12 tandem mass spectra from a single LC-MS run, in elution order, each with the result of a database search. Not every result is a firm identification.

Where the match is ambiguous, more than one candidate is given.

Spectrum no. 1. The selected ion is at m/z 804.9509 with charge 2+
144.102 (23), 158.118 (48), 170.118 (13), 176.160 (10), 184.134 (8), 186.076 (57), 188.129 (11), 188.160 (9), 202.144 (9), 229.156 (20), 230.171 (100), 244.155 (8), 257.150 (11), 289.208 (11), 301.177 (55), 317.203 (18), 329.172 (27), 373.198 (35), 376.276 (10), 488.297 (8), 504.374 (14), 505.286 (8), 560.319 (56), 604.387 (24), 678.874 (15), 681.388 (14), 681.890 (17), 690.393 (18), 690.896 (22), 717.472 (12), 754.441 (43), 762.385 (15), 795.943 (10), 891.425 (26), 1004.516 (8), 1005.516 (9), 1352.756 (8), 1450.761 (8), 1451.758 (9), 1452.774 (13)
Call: (+229.16)-SSTQEEIK(+100.02)K(+229.16) isolated at M+1 - 90%
Assignments: 376.276 y1; 604.387 y2; 717.472 y3; 317.203 b1; 505.286 b3; 762.385 b5; 891.425 b6; 1004.516 b7; 289.208 a1; 795.943 p-NH3++; 230.171 tag ion; 1005.516 b7 13C

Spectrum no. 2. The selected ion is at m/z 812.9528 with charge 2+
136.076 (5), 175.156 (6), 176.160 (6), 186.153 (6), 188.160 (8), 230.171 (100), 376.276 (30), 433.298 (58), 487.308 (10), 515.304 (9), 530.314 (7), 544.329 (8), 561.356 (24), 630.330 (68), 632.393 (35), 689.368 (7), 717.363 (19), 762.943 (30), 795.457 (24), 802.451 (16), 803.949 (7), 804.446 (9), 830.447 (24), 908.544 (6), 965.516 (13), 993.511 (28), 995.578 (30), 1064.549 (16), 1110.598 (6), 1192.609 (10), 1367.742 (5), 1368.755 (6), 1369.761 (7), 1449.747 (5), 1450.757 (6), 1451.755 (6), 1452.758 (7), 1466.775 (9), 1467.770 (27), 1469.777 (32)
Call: (+229.16)-GK(+100.02)DSLYAQGK(+229.16) - 90%
Assignments: 376.276 y1; 433.298 y2; 561.356 y3; 632.393 y4; 795.457 y5; 908.544 y6; 995.578 y7; 1110.598 y8; 515.304 b2; 630.330 b3; 717.363 b4; 830.447 b5; 993.511 b6; 1064.549 b7; 1192.609 b8; 544.329 y3-NH3; 487.308 a2; 689.368 a4; 802.451 a5; 965.516 a6; 803.949 p-H2O++; 804.446 p-NH3++; 136.076 imm. Y; 230.171 tag ion

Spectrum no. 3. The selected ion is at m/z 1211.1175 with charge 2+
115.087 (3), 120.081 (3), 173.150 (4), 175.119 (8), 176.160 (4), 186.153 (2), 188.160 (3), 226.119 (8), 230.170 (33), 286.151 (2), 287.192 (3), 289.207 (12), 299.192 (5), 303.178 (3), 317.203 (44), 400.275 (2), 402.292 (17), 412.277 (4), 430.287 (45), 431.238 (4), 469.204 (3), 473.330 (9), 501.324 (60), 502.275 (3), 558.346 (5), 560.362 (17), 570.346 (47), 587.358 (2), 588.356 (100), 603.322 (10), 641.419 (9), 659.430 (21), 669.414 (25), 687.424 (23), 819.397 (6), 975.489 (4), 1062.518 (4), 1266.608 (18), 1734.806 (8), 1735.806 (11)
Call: (+229.16)-SLASVPQQN(+0.98)GFSGVSETAGAQR - 90%
Assignments: 175.119 y1; 303.178 y2; 431.238 y4; 502.275 y5; 603.322 y6; 819.397 y8; 975.489 y10; 1062.518 y11; 1266.608 y13; 1734.806 y17; 317.203 b1; 430.287 b2; 501.324 b3; 588.356 b4; 687.424 b5; 286.151 y2-NH3; 412.277 b2-H2O; 570.346 b4-H2O; 669.414 b5-H2O; 289.207 a1; 402.292 a2; 473.330 a3; 560.362 a4; 659.430 a5; 226.119 int PQ; 469.204 int PQQN(+0.98); 120.081 imm. F; 230.170 tag ion; 1735.806 y17 13C

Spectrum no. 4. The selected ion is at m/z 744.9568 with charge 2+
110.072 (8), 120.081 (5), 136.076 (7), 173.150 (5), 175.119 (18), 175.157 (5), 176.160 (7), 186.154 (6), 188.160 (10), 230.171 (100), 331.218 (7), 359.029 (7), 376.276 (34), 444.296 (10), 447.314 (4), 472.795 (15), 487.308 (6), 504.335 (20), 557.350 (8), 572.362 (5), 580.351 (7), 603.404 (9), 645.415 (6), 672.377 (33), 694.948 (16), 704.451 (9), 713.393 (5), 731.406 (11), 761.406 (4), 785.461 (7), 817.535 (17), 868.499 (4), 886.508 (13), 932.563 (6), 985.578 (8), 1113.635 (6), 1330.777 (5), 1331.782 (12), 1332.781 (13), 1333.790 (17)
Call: (+229.16)-VK(+100.02)DLTVQK(+229.16) - 90%
Assignments: 376.276 y1; 504.335 y2; 603.404 y3; 704.451 y4; 817.535 y5; 932.563 y6; 557.350 b2; 672.377 b3; 785.461 b4; 886.508 b5; 985.578 b6; 1113.635 b7; 487.308 y2-NH3; 868.499 b5-H2O; 230.171 tag ion

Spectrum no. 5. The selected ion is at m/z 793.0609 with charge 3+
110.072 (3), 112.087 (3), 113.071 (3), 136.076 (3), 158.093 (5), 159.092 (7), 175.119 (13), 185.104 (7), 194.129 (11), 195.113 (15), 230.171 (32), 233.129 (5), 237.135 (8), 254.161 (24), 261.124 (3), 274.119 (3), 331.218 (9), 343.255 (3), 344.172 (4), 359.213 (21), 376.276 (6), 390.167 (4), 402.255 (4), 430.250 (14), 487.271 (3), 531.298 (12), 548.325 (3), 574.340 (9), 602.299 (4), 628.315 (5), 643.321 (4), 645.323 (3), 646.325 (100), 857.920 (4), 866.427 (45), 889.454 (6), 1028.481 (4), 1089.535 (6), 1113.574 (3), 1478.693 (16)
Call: (+229.16)-EATDPRPYEAENAIE(+14.02)SWR - 35%
Assignments: 175.119 y1; 889.454 y7; 1089.535 y9; 1478.693 y12; 866.427 y14++; 359.213 b1; 430.250 b2; 531.298 b3; 646.325 b4; 158.093 y1-NH3; 344.172 y2-NH3; 857.920 y14-NH3++; 628.315 b4-H2O; 331.218 a1; 402.255 a2; 233.129 int PY-CO; 254.161 int PR; 261.124 int PY; 274.119 int SW; 390.167 int PYE; 643.321 int PRPYE; 112.087 imm. R-NH3; 136.076 imm. Y; 159.092 imm. W; 230.171 tag ion

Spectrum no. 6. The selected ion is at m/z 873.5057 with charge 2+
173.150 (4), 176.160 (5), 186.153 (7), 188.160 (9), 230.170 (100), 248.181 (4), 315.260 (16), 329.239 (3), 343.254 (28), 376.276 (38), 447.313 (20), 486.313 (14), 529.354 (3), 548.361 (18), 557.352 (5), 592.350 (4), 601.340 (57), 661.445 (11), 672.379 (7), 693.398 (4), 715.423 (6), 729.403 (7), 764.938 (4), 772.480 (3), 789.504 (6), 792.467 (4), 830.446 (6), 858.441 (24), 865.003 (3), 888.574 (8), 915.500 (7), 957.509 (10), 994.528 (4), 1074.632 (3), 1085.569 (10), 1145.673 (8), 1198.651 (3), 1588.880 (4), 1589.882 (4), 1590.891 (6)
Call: (+229.16)-LE(+14.02)DAGEVQLTAK(+229.16) - 90%
Assignments: 376.276 y1; 447.313 y2; 548.361 y3; 661.445 y4; 789.504 y5; 888.574 y6; 1074.632 y8; 1145.673 y9; 343.254 b1; 486.313 b2; 601.340 b3; 672.379 b4; 729.403 b5; 858.441 b6; 957.509 b7; 1085.569 b8; 1198.651 b9; 772.480 y5-NH3; 315.260 a1; 830.446 a6; 230.170 tag ion

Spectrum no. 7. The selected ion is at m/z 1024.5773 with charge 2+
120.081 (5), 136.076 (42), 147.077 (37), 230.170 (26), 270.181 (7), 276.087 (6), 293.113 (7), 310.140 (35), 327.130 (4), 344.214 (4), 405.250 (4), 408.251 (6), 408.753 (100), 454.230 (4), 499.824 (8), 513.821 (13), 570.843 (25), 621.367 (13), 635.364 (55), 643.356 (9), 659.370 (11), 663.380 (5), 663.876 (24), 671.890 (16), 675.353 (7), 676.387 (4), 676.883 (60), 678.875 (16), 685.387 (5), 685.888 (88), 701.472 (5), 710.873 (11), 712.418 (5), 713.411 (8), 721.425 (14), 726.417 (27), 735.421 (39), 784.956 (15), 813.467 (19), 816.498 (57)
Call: (+229.16)-NK(+229.16)DPLNETVVGLYQ - 99%
Assignments: 147.077 y1; 310.140 y2; 344.214 b1; 701.472 b2; 816.498 b3; 635.364 b7++; 685.888 b8++; 735.421 b9++; 784.956 b10++; 813.467 b11++; 293.113 y2-NH3; 676.883 b8-H2O++; 726.417 b9-H2O++; 270.181 int VGL; 454.230 int PLNE; 136.076 imm. Y; 230.170 tag ion

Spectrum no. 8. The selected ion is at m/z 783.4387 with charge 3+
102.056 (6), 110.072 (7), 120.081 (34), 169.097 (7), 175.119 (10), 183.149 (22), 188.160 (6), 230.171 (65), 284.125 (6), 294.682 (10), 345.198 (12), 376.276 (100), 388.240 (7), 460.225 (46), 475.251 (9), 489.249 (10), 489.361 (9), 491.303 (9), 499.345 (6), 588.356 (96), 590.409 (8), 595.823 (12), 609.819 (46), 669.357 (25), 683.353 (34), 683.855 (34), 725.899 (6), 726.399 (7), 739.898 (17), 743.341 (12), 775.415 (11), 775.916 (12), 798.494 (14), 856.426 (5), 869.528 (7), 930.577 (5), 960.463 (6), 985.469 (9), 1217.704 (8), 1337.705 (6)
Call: (+229.16)-EGFREEIQFIAPIPDK(+229.16) isolated at M+1 - 90%
Assignments: 376.276 y1; 491.303 y2; 588.356 y3; 294.682 y3++; 798.494 y5; 869.528 y6; 489.249 b6++; 609.819 b8++; 683.353 b9++; 739.898 b10++; 775.415 b11++; 960.463 b6-NH3; 388.240 a2; 169.097 int AP; 102.056 imm. E; 120.081 imm. F; 230.171 tag ion; 683.855 b9++ 13C; 775.916 b11++ 13C

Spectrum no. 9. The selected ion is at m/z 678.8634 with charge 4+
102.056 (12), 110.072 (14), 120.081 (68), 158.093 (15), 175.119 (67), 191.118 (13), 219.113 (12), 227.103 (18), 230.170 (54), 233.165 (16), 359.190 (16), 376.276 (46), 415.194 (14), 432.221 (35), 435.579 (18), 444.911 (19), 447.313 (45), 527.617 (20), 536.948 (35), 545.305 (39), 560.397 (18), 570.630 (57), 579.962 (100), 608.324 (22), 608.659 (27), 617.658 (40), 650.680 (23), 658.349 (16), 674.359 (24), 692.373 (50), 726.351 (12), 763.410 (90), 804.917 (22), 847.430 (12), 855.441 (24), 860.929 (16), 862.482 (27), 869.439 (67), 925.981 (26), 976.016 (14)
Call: (+229.16)-SERDEK(+229.16)EFEELVAFIQQ(+0.98)R - 75%; else (+229.16)-SERDEK(+229.16)EFEELVAFIQ(+0.98)QR - 20%
Assignments, taking the likeliest candidate: 175.119 y1; 432.221 y3; 545.305 y4; 692.373 y5; 763.410 y6; 862.482 y7; 359.190 b4++; 444.911 b7+++; 804.917 b9++; 536.948 b9+++; 869.439 b10++; 579.962 b10+++; 925.981 b11++; 617.658 b11+++; 650.680 b12+++; 674.359 b13+++; 158.093 y1-NH3; 415.194 y3-NH3; 608.324 y10-H2O++; 658.349 b7-NH3++; 860.929 b10-NH3++; 191.118 int AF-CO; 219.113 int AF; 102.056 imm. E; 120.081 imm. F; 230.170 tag ion

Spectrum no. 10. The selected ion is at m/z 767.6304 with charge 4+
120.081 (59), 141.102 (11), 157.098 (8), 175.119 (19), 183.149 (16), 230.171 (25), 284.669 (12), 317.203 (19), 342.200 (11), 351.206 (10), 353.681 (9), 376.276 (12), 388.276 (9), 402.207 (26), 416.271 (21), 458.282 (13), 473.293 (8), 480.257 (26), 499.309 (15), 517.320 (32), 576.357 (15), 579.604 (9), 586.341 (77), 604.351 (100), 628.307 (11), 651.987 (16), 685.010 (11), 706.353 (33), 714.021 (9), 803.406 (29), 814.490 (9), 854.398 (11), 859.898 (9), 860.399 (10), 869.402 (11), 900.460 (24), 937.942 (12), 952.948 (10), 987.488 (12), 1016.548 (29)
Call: not identified

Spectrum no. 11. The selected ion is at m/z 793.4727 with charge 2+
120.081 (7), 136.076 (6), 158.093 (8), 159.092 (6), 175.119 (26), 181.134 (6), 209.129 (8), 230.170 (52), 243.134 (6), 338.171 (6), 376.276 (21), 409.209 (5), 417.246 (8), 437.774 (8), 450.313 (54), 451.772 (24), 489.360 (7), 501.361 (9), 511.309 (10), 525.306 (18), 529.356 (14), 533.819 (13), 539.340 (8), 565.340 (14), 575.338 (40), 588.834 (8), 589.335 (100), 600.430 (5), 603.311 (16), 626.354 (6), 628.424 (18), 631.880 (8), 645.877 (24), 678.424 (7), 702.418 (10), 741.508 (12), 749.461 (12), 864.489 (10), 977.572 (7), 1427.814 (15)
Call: (+229.16)-EM(+15.99)PELLVR(+14.02)LAR - 30%
Assignments: 175.119 y1; 529.356 y4; 628.424 y5; 741.508 y6; 158.093 y1-NH3; 230.170 tag ion

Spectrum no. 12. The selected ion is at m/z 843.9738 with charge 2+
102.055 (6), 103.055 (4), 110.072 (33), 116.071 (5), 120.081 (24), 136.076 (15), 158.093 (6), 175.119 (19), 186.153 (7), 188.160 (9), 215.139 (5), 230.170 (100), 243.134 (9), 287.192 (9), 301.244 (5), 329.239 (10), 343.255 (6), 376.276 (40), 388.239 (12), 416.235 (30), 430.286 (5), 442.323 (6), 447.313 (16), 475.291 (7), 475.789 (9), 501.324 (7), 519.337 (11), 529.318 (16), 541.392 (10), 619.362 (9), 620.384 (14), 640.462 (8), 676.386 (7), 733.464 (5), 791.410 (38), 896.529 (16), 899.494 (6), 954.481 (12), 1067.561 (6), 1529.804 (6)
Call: (+229.16)-GELFDYLTE(+14.02)K(+229.16) - 90%
Assignments: 376.276 y1; 519.337 y2; 620.384 y3; 733.464 y4; 896.529 y5; 287.192 b1; 416.235 b2; 529.318 b3; 676.386 b4; 791.410 b5; 954.481 b6; 1067.561 b7; 388.239 a2; 501.324 a3; 215.139 int LT; 243.134 int EL; 102.055 imm. E; 120.081 imm. F; 136.076 imm. Y; 230.170 tag ion

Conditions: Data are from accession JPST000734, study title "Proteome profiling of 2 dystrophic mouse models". The biological source of the sample is Mus musculus. Experimental condition: strain: C57BL/6 background; material: tibialis anterior muscle; health: mixed: healthy and Duchenne muscular dystrophy models; multiplexed genotypes: wild type, mdx, mdx52 (3 mice each); fraction: IEF fraction 37. The protein sample was treated with trypsin for digestion. MS instrument: Q Exactive | fragmentation: HCD.